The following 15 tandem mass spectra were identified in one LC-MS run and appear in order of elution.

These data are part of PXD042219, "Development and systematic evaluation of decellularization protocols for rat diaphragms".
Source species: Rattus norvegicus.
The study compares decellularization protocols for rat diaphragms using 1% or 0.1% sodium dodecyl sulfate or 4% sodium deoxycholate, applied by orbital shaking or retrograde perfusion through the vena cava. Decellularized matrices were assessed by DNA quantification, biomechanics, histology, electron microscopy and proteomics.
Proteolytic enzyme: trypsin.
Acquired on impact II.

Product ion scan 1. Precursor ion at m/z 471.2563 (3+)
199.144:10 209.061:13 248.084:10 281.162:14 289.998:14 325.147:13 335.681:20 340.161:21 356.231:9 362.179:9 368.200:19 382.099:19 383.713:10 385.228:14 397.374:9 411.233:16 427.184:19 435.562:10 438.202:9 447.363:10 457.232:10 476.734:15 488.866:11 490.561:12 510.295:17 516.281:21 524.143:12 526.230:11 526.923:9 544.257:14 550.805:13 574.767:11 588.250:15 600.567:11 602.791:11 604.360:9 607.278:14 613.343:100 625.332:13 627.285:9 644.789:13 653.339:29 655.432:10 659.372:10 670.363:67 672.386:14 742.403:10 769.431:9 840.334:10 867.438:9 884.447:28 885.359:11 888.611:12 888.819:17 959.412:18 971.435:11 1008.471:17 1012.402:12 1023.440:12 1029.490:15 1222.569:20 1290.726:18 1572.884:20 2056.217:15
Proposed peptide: VVESLDVGPNQVR, 0.99
Assignments:
- 516.281: y4
- 613.343: y5
- 670.363: y6
- 335.681: y6 2+
- 769.431: y7
- 884.447: y8
- 199.144: b2
- 742.403: b7
- 653.339: y6-NH3
- 867.438: y8-NH3
- 510.295: b5-H2O
- 340.161: int PNQ

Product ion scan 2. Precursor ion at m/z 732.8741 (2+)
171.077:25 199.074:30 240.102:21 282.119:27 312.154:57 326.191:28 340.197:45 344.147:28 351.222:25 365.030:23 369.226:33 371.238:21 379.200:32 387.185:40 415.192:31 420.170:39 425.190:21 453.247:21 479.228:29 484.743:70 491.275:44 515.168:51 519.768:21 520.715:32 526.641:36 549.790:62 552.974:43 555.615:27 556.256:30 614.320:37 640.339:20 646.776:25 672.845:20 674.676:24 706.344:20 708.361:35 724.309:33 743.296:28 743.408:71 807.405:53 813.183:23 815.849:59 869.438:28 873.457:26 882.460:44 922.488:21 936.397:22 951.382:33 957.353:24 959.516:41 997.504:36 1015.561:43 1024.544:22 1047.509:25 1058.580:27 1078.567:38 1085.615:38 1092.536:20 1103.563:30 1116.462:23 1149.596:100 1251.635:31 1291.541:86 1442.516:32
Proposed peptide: DTVATGLTGAVNM(ox)AK, 0.90
Assignments:
- 479.228: y4
- 706.344: y7
- 807.405: y8
- 1078.567: y11
- 1149.596: y12
- 387.185: b4
- 743.408: y8-CH4SO
- 959.516: y10-H2O
- 199.074: b2-H2O
- 640.339: b7-H2O
- 869.438: b10-H2O

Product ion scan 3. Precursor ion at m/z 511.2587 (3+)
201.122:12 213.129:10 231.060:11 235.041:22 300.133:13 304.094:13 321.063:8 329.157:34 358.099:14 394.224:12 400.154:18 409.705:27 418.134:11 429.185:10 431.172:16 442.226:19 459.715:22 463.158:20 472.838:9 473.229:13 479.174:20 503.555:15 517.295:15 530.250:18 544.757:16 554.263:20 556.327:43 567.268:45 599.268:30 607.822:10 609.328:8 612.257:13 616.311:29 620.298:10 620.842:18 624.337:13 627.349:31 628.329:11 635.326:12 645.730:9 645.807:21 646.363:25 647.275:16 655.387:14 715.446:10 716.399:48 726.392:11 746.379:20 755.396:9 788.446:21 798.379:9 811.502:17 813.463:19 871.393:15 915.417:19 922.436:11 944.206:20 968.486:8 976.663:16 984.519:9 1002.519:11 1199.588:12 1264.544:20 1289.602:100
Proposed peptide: SLDDVSQAAQELQK, 0.90
Assignments:
- 517.295: y4
- 716.399: y6
- 394.224: y7 2+
- 1002.519: y9
- 201.122: b2
- 431.172: b4
- 530.250: b5
- 627.349: y5-H2O
- 628.329: y5-NH3
- 984.519: y9-H2O
- 1199.588: y11-NH3
- 599.268: b6-H2O

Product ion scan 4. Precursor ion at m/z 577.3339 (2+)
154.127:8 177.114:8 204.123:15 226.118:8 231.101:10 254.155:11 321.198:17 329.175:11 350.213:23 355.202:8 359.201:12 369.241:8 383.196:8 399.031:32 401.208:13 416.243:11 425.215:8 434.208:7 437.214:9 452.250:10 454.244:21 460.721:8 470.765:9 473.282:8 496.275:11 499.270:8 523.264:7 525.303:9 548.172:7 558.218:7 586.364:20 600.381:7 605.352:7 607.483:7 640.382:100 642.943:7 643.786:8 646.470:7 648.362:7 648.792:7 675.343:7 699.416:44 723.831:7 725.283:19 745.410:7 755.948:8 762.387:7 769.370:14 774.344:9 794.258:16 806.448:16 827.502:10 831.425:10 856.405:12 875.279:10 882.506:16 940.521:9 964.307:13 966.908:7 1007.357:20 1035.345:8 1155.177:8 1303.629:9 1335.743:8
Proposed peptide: GLTEIPAIPSR, 0.90
Assignments:
- 359.201: y3
- 640.382: y6
- 882.506: y8
- 401.208: b4
- 254.155: b3-H2O
- 383.196: b4-H2O
- 496.275: b5-H2O

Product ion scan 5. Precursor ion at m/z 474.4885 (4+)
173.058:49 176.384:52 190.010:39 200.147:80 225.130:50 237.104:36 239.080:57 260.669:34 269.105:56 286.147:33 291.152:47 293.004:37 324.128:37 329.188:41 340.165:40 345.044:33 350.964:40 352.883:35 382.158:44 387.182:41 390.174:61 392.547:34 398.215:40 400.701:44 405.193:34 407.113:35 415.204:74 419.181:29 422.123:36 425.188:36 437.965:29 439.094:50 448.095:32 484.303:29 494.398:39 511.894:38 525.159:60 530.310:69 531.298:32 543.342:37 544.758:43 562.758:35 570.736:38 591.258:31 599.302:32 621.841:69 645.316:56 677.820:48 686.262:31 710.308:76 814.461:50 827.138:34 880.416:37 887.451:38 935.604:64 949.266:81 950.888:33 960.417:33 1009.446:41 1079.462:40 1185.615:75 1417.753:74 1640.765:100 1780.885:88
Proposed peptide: HADSVAELGEQIDNLQR, 0.90
Assignments:
- 530.310: y4
- 1185.615: y10
- 324.128: b3
- 710.308: b7
- 880.416: b9
- 1009.446: b10
- 286.147: y2-NH3

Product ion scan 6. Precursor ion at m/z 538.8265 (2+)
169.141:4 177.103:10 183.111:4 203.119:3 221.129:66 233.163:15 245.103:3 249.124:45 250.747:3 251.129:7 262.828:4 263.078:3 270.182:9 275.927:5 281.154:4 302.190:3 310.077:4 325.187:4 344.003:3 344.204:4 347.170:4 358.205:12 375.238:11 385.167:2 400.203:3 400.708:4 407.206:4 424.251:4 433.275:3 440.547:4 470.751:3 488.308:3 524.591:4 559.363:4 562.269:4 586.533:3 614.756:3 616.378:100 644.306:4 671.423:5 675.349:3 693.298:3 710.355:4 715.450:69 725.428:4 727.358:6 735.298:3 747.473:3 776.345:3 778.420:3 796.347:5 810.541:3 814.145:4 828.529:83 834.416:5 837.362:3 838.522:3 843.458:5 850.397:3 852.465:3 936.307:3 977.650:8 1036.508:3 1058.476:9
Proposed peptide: TFLVGALTVR, 0.99
Assignments:
- 375.238: y3
- 559.363: y5
- 616.378: y6
- 715.450: y7
- 828.529: y8
- 488.308: y9 2+
- 249.124: b2
- 358.205: y3-NH3
- 344.204: b3-H2O
- 221.129: a2
- 270.182: int LVG

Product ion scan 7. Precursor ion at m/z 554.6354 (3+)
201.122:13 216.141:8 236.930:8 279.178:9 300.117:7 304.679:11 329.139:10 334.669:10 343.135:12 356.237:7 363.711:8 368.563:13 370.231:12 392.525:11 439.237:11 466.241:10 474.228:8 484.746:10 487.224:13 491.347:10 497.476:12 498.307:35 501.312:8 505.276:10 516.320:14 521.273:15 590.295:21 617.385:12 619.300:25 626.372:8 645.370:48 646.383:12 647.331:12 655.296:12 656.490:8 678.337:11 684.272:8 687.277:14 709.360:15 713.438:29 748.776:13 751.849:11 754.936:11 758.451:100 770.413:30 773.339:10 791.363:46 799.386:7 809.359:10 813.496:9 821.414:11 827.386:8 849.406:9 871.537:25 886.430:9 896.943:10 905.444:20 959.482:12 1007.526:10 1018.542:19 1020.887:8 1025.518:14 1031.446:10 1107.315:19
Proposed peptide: RDIIFLLDGSDNVGK, 0.90
Assignments:
- 619.300: y6
- 791.363: y8
- 498.307: b4
- 645.370: b5
- 758.451: b6
- 871.537: b7
- 773.339: y8-H2O
- 886.430: y9-H2O

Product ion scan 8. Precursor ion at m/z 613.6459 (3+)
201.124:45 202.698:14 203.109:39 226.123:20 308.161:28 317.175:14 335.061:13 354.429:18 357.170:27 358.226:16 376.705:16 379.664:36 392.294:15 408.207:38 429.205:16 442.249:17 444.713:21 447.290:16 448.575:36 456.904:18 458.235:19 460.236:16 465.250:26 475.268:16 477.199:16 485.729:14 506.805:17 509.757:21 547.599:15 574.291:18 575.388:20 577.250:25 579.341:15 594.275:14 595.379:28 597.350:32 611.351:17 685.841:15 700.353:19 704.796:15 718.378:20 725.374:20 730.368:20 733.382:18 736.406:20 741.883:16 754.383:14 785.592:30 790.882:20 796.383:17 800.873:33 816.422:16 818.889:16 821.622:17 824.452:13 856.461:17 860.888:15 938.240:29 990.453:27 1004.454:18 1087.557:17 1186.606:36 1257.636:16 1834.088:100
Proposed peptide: DLGAPQAVAEAELAEAQR, 0.90
Assignments:
- 574.291: y5
- 816.422: y7
- 1087.557: y10
- 1186.606: y11
- 1257.636: y12
- 741.883: y14 2+
- 357.170: b4
- 733.382: y14-NH3 2+
- 201.124: a2

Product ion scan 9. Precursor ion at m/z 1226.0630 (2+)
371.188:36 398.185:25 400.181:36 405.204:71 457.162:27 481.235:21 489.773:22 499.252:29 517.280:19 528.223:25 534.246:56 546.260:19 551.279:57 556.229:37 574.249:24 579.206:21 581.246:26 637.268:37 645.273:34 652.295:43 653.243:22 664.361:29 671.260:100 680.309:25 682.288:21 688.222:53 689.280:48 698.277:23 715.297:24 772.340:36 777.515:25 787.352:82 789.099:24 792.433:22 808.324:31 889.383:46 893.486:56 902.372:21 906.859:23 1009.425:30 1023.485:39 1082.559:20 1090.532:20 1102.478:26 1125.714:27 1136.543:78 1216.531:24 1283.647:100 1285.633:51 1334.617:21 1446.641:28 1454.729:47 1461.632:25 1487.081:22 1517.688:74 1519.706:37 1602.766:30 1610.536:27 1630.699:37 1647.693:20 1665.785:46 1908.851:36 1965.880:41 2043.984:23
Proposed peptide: AAAEGSSNVFSM(ox)FDQTQIQEFK, 0.90
Assignments:
- 551.279: y4
- 664.361: y5
- 792.433: y6
- 893.486: y7
- 1136.543: y9
- 1283.647: y10
- 1517.688: y12
- 400.181: b5
- 574.249: b7
- 787.352: b9
- 534.246: y4-NH3
- 556.229: b7-H2O
- 671.260: b8-NH3
- 371.188: int IQE
- 499.252: int QIQE

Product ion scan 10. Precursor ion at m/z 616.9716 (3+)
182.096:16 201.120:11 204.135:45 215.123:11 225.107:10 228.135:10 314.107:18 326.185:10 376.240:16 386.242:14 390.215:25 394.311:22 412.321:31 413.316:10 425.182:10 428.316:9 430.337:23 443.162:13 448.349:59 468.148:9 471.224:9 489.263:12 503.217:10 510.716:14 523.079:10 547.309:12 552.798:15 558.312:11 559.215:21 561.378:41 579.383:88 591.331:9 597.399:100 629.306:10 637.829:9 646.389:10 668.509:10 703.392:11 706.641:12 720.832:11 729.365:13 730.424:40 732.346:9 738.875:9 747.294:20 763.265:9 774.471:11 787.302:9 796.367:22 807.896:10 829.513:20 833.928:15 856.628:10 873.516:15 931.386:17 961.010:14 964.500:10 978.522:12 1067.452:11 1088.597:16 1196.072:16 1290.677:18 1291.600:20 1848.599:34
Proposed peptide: GLSDGEWQM(ox)VLNIWGK, 0.90
Assignments:
- 204.135: y2
- 390.215: y3
- 730.424: y6
- 552.798: y9 2+
- 1290.677: y10
- 738.875: y12 2+
- 796.367: y13 2+

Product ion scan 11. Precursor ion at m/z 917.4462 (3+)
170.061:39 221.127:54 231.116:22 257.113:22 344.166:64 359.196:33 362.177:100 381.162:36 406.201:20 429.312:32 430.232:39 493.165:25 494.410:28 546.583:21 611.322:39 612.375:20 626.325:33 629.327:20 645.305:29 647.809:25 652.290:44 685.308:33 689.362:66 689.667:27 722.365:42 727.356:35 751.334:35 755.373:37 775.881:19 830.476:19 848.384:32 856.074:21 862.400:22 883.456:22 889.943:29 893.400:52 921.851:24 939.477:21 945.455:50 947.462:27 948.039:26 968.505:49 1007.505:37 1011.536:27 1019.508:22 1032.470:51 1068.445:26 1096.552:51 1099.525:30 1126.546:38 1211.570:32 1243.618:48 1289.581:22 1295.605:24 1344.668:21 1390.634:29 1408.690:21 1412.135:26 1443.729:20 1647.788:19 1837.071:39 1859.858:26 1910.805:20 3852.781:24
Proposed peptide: IM(ox)TLVDPNGQGTVTFQSFIDFM(ox)TR, 0.90
Assignments:
- 685.308: y5
- 945.455: y7
- 1032.470: y8
- 1408.690: y11
- 362.177: b3
- 689.362: b6
- 1243.618: b12
- 1443.729: b14
- 1096.552: y9-CH4SO
- 1289.581: y10-H2O
- 645.305: y10-H2O 2+
- 1344.668: y11-CH4SO
- 1390.634: y11-H2O
- 1647.788: y14-H2O
- 344.166: b3-H2O
- 939.477: b9-H2O
- 359.196: int GTVT

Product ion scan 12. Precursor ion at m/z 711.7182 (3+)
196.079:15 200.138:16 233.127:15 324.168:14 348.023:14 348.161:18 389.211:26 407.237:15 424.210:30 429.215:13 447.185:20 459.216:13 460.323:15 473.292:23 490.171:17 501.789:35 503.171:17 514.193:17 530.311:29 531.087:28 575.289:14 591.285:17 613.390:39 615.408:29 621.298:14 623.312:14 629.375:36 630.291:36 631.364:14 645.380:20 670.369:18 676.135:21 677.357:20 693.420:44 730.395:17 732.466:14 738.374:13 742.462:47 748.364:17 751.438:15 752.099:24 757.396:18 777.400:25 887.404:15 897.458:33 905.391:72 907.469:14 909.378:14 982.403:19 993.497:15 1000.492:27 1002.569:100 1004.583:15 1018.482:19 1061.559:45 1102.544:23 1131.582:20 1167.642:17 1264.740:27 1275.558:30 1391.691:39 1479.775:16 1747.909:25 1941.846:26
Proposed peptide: SFGDLQEQLLPYLVGVAQR, 0.90
Assignments:
- 473.292: y4
- 530.311: y5
- 629.375: y6
- 742.462: y7
- 1002.569: y9
- 501.789: y9 2+
- 905.391: b8
- 1018.482: b9
- 1131.582: b10
- 1391.691: b12
- 630.291: b6-H2O
- 887.404: b8-H2O
- 1000.492: b9-H2O

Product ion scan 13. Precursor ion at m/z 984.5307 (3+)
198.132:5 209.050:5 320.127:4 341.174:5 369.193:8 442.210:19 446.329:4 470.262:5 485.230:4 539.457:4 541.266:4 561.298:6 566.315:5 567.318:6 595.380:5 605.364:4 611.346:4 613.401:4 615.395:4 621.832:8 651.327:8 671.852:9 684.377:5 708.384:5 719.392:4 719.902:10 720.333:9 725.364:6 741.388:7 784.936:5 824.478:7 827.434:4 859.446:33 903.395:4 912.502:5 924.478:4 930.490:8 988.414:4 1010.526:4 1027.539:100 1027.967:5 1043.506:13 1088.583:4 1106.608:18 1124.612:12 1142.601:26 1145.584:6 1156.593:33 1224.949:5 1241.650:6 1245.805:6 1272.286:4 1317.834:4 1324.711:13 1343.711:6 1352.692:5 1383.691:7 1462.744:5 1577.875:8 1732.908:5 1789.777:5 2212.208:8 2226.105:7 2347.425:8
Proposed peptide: FAPSEQVQGVVVTLLNLEPAPGFTANPR, 0.90
Assignments:
- 859.446: y8
- 930.490: y9
- 1027.539: y10
- 1156.593: y11
- 1383.691: y13
- 1043.506: b10
- 1142.601: b11
- 1241.650: b12
- 369.193: y3-NH3
- 541.266: y5-NH3
- 1010.526: y10-NH3
- 1088.583: y21-NH3 2+
- 1324.711: b13-H2O
- 470.262: int LNLE

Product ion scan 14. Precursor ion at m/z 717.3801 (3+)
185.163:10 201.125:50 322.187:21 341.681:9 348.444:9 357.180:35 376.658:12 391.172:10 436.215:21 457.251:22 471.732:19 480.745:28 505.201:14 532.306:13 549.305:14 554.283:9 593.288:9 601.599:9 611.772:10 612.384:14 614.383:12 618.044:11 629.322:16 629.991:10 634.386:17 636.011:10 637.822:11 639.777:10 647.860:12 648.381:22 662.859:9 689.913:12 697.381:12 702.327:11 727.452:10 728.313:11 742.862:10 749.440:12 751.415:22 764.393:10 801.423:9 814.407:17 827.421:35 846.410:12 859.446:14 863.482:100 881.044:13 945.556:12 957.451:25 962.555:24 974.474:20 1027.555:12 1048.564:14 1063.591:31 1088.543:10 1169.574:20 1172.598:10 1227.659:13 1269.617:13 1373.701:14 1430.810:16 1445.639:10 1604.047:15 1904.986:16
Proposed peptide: DIQLDLEM(ox)ITVNTVINFR, 0.99
Assignments:
- 322.187: y2
- 549.305: y4
- 648.381: y5
- 749.440: y6
- 863.482: y7
- 962.555: y8
- 1063.591: y9
- 532.306: y9 2+
- 357.180: b3
- 827.421: b7
- 974.474: b8
- 1904.986: y16-NH3
- 1269.617: b11-H2O
- 201.125: a2
- 505.201: int DLEM(ox)

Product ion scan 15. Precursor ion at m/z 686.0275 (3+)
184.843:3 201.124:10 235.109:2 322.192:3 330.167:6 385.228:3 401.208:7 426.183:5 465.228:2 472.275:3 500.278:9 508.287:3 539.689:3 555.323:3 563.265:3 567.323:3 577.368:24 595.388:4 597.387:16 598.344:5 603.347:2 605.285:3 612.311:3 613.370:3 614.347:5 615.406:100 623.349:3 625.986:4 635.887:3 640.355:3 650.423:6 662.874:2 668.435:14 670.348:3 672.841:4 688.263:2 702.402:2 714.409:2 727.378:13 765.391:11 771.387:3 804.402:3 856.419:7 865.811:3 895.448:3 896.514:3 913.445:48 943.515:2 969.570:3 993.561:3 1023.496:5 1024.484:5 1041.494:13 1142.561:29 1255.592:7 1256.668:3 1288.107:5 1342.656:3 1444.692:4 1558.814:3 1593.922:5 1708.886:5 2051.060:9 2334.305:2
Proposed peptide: SLEAVITSLTQGEEYLFR, 0.99
Assignments:
- 322.192: y2
- 598.344: y4
- 727.378: y5
- 856.419: y6
- 913.445: y7
- 1041.494: y8
- 1142.561: y9
- 1342.656: y11
- 201.124: b2
- 330.167: b3
- 401.208: b4
- 500.278: b5
- 714.409: b7
- 895.448: y7-H2O
- 1023.496: y8-H2O
- 1024.484: y8-NH3
- 563.265: y9-NH3 2+
- 1708.886: y15-H2O
- 896.514: b9-H2O
- 472.275: a5